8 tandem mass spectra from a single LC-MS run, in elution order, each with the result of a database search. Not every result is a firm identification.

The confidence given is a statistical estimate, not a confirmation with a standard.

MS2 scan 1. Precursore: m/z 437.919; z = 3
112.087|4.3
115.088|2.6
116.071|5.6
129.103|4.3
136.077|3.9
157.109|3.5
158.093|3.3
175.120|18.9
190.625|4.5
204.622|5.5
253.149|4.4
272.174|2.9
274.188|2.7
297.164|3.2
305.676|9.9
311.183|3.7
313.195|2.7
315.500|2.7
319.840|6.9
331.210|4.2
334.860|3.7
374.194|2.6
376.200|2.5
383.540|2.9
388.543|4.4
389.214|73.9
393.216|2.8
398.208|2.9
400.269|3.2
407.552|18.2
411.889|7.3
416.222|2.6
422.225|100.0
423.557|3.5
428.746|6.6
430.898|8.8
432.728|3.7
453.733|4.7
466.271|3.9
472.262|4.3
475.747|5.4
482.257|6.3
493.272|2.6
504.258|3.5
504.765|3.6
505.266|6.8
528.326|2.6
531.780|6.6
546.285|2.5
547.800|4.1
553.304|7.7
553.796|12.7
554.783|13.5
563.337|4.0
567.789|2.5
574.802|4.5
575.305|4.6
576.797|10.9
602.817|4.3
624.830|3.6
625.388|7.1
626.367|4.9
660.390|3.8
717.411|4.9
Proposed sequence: KQ(+0.98)QTTVPQKPR
Probability correct: 0.25
Lower-ranked matches: KQQ(+0.98)TTVPQKPR - 0.10; another sequence or form - 0.65
These differ only in where the modification sits.
Labelled peaks, assuming the first:
- 112.087: imm. R-NH3
- 157.109: y1-H2O
- 158.093: y1-NH3
- 175.120: y1
- 272.174: y2
- 313.195: y5++
- 400.269: y3
- 528.326: y4
- 625.388: y5

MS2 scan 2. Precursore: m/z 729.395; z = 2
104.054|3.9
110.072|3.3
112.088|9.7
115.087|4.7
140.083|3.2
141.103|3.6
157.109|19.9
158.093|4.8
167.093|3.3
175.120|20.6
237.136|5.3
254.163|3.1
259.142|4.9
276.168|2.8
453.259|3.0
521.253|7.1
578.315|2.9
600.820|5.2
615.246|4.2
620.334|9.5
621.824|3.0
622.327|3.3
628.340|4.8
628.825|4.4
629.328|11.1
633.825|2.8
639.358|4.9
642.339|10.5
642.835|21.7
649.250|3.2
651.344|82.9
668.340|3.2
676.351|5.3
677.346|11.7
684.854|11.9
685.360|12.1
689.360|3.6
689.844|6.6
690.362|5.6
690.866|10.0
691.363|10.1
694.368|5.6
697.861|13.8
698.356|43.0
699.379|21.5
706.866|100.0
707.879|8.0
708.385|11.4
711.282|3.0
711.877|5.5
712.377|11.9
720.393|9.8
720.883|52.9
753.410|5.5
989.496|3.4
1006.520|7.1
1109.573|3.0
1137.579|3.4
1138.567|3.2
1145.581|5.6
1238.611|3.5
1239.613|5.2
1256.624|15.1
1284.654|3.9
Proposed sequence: RPAQSVNR(+28.03)GGMTR
Probability correct: 0.90
Lower-ranked matches: nothing close
Organism: Homo sapiens
Order taken from the database: A3-Q4, S5-V6, G9-M11
Labelled peaks:
- 104.054: imm. M
- 112.088: imm. R-NH3
- 157.109: y1-H2O
- 158.093: y1-NH3
- 175.120: y1
- 237.136: b2-NH3
- 254.163: b2
- 259.142: y2-NH3
- 276.168: y2
- 453.259: b4
- 521.253: y5
- 633.825: b12-NH3++
- 639.358: b6
- 642.339: b12++
- 642.835: y12-NH3++
- 651.344: y12++
- 720.393: precursor-H2O++
- 720.883: precursor-NH3++
- 753.410: b7
- 1284.654: y12-NH3

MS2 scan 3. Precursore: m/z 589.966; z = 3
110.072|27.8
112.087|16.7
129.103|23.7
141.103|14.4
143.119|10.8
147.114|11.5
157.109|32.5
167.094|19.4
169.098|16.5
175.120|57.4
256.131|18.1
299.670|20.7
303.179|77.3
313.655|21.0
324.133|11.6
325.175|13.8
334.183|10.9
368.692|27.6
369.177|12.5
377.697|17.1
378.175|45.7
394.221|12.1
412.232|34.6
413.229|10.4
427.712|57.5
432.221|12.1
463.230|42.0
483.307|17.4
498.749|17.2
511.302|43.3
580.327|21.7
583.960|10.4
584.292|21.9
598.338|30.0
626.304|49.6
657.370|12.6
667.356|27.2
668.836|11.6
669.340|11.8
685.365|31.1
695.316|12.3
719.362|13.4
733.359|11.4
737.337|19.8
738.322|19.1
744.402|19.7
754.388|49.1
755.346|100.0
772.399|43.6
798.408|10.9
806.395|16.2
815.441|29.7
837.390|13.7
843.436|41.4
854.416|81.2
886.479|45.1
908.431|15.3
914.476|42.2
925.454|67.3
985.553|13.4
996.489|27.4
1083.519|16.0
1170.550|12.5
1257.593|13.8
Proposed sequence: RPASVSSSAAVEH(+57.02)EQR
Probability correct: 0.90
Lower-ranked matches: nothing close
Organism: Homo sapiens
Order taken from the database: P2-S4
Labelled peaks:
- 110.072: imm. H
- 112.087: imm. R-NH3
- 141.103: internal PA-CO
- 157.109: y1-H2O
- 169.098: internal PA
- 175.120: y1
- 256.131: internal PAS
- 299.670: b6++
- 303.179: y2
- 313.655: y4++
- 324.133: internal EH(+57.02)
- 334.183: b7-H2O++
- 377.697: b8-H2O++
- 378.175: y5++
- 394.221: b4-H2O
- 412.232: b4
- 427.712: y6++
- 432.221: y3
- 463.230: y7++
- 483.307: a5
- 498.749: y8++
- 511.302: b5
- 580.327: b6-H2O
- 583.960: precursor-H2O+++
- 584.292: precursor-NH3+++
- 598.338: b6
- 626.304: y4
- 657.370: a7
- 667.356: b7-H2O
- 668.836: b13++
- 669.340: b13++ iso1
- 685.365: b7
- 733.359: b14++
- 737.337: y5-H2O
- 738.322: y5-NH3
- 744.402: a8
- 754.388: b8-H2O
- 755.346: y5
- 772.399: b8
- 806.395: y15++
- 815.441: a9
- 837.390: y6-NH3
- 843.436: b9
- 854.416: y6
- 886.479: a10
- 908.431: y7-NH3
- 914.476: b10
- 925.454: y7
- 996.489: y8
- 1083.519: y9
- 1170.550: y10
- 1257.593: y11

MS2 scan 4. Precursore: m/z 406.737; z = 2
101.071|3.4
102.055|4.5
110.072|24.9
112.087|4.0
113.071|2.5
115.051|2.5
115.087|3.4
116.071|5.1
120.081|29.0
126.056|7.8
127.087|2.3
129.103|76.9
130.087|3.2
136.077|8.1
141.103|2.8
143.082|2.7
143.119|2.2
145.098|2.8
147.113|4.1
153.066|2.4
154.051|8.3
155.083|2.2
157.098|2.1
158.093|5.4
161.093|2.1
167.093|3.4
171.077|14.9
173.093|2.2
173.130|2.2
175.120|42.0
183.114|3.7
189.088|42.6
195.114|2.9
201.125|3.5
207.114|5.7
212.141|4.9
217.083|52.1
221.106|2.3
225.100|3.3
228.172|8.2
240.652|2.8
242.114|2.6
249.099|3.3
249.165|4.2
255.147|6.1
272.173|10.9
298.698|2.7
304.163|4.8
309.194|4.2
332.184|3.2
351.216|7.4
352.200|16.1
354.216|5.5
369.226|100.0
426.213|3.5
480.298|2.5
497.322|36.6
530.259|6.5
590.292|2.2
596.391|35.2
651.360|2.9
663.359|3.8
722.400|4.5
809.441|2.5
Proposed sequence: SEVKPPR
Probability correct: 0.99
Lower-ranked matches: nothing close
Organism: Homo sapiens
Order taken from the database: S1-E2
Labelled peaks:
- 102.055: imm. E
- 112.087: imm. R-NH3
- 158.093: y1-NH3
- 175.120: y1
- 189.088: a2
- 195.114: internal PP
- 217.083: b2
- 228.172: internal VK
- 240.652: y4-NH3++
- 249.165: y4++
- 255.147: y2-NH3
- 272.173: y2
- 298.698: y5++
- 351.216: y3-H2O
- 352.200: y3-NH3
- 354.216: y6-H2O++
- 369.226: y3
- 480.298: y4-NH3
- 497.322: y4
- 596.391: y5

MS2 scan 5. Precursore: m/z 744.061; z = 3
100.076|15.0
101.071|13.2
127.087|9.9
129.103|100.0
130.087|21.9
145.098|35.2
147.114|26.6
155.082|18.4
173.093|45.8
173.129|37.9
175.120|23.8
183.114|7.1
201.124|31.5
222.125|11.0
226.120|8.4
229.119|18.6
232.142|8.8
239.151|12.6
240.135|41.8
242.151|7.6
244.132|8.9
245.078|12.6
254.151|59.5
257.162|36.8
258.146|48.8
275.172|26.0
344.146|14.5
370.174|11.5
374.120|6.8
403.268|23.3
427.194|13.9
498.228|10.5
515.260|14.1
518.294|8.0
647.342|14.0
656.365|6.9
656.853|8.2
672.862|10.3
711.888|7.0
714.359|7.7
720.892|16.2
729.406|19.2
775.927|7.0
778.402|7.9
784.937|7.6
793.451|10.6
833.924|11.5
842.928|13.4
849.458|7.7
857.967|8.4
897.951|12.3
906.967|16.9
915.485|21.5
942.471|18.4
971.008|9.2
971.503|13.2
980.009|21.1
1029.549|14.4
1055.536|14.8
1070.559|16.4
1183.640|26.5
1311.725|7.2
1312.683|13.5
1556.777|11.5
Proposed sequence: DEKELLHFSIEQEIKDQK as its M+1 isotope
Probability correct: 0.60
Lower-ranked matches: another sequence or form - 0.40
Labelled peaks:
- 101.071: imm. Q
- 129.103: y1-H2O
- 130.087: y1-NH3
- 147.114: y1
- 245.078: b2
- 257.162: y2-H2O
- 258.146: y2-NH3
- 275.172: y2
- 518.294: y4

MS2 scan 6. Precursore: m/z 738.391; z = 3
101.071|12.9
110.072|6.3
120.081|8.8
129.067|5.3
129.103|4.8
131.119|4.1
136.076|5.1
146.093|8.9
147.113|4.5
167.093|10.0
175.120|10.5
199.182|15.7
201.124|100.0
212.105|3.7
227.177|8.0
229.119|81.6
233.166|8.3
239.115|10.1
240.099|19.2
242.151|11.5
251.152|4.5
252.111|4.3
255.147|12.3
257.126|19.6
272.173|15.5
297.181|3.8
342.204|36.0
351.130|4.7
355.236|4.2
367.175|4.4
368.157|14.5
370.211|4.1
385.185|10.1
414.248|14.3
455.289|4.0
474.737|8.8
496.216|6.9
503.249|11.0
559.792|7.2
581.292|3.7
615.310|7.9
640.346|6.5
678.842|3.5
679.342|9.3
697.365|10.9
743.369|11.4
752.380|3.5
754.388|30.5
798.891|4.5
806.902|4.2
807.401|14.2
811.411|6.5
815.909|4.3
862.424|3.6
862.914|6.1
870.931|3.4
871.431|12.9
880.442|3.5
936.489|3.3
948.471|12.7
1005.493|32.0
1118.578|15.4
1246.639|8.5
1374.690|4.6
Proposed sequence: DILLQQQQQLGH(+57.02)GGPEAAPR
Probability correct: 0.55
Lower-ranked matches: DILLQQQQQLGHGGPE(+57.02)AAPR - 0.20; another sequence or form - 0.25
These differ only in where the modification sits.
Labelled peaks, assuming the first:
- 101.071: imm. Q
- 110.072: imm. H
- 175.120: y1
- 199.182: internal IL-CO
- 201.124: a2
- 212.105: internal GGP
- 227.177: internal IL
- 229.119: b2
- 242.151: internal LQ
- 252.111: internal GH(+57.02)
- 255.147: y2-NH3
- 257.126: internal QQ
- 272.173: y2
- 342.204: b3
- 355.236: internal LLQ
- 370.211: internal LQQ
- 385.185: internal QQQ
- 414.248: y4
- 455.289: b4
- 474.737: y9++
- 503.249: y10++
- 559.792: y11++
- 615.310: y12-NH3++
- 640.346: y6
- 678.842: y13-H2O++
- 697.365: y7
- 743.369: y14-NH3++
- 754.388: y8
- 806.902: y15-H2O++
- 807.401: y15-NH3++
- 815.909: y15++
- 870.931: y16-H2O++
- 871.431: y16-NH3++
- 936.489: y17++
- 948.471: y9
- 1005.493: y10
- 1118.578: y11
- 1246.639: y12
- 1374.690: y13

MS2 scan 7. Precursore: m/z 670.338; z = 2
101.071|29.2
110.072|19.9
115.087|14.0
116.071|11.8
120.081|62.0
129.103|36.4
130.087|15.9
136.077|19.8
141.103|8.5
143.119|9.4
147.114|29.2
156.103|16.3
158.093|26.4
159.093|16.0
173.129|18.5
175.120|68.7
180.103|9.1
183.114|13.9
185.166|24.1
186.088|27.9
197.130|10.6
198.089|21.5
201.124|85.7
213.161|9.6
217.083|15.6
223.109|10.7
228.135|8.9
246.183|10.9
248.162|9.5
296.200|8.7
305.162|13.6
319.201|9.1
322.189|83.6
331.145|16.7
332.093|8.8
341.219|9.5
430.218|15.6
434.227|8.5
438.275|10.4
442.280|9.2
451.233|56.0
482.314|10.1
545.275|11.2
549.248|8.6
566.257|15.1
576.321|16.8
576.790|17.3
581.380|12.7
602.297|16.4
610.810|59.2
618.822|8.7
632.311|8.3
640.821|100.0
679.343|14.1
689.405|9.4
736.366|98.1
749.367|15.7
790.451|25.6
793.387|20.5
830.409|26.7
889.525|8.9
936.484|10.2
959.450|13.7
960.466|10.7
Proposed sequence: LSLM(+15.99)QSLDDATK as its M+2 isotope
Probability correct: 0.85
Lower-ranked matches: LSLM(+15.99)Q(+0.98)SLDDATK as its M+1 isotope - 0.05
A deamidated peptide is hard to tell from a heavier isotope of the unmodified one.
Organism: Homo sapiens
Order taken from the database: L1-S2, L3-Q5, S6-D8
Labelled peaks, assuming the first:
- 101.071: imm. Q
- 129.103: y1-H2O
- 130.087: y1-NH3
- 147.114: y1
- 173.129: a2
- 183.114: b2-H2O
- 201.124: b2
- 248.162: y2
- 296.200: b3-H2O
- 319.201: y3
- 430.218: y8-H2O++
- 434.227: y4
- 749.367: y7
- 960.466: y9-CH4SO

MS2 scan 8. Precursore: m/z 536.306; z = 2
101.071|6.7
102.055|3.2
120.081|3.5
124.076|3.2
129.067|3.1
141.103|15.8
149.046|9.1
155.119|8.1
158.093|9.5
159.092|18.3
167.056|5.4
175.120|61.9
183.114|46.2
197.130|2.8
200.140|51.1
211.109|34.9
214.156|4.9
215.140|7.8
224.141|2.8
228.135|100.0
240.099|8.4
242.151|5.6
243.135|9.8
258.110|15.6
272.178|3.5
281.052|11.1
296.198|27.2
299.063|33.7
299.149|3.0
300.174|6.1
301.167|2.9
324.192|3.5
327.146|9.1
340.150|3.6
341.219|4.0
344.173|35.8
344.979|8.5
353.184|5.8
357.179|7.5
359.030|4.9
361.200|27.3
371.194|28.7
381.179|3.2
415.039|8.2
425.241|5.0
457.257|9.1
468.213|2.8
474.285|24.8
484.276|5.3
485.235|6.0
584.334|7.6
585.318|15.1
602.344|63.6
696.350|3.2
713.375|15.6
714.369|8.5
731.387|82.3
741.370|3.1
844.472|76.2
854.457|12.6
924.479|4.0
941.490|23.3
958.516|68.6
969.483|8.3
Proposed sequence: INIEQLWR
Probability correct: 0.99
Lower-ranked matches: nothing close
Organism: Homo sapiens
Order taken from the database: none
Labelled peaks:
- 101.071: imm. Q
- 102.055: imm. E
- 158.093: y1-NH3
- 159.092: imm. W
- 175.120: y1
- 200.140: a2
- 211.109: b2-NH3
- 214.156: internal QL-CO
- 215.140: internal IE-CO
- 228.135: b2
- 240.099: internal EQ-H2O
- 242.151: internal QL
- 243.135: internal IE
- 258.110: internal EQ
- 272.178: internal LW-CO
- 300.174: internal LW
- 324.192: b3-NH3
- 341.219: b3
- 344.173: y2-NH3
- 353.184: internal IEQ-H2O
- 357.179: internal NIE
- 361.200: y2
- 371.194: internal IEQ
- 457.257: y3-NH3
- 474.285: y3
- 484.276: internal IEQL
- 485.235: internal NIEQ
- 584.334: y4-H2O
- 585.318: y4-NH3
- 602.344: y4
- 713.375: y5-H2O
- 731.387: y5
- 844.472: y6
- 941.490: y7-NH3
- 958.516: y7

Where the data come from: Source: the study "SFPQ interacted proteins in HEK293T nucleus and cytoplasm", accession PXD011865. Sample species: Homo sapiens. The study examines how the splicing factor SFPQ supports EMCV replication, including its relocation to the cytoplasm and interaction with ribosomal proteins. Endogenous SFPQ was immunoprecipitated from nuclear and cytoplasmic fractions of HEK293T cells, and interacting proteins were identified by mass spectrometry. Sample conditions: strain: HEK293T; material: cytoplasmic fraction; extract: anti-SFPQ immunoprecipitation. Protein cleavage by trypsin. MS/MS on LTQ Orbitrap Elite, fragmentation by HCD.